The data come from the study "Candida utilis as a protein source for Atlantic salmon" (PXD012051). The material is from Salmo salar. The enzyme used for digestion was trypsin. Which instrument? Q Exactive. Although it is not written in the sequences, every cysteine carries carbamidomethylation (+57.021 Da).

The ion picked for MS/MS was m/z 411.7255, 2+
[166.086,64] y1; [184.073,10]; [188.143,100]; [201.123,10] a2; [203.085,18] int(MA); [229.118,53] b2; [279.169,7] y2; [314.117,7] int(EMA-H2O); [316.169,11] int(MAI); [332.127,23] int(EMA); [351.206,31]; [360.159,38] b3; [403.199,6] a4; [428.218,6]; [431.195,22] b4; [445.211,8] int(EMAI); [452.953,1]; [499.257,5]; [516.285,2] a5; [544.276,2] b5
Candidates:
1) VEMAILF, confident
Formula: C39H63N7O10S | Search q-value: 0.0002 | Taxon: Salmo salar | Precursor neutral mass: 821.436 Da | Termini: one end was not made by the enzyme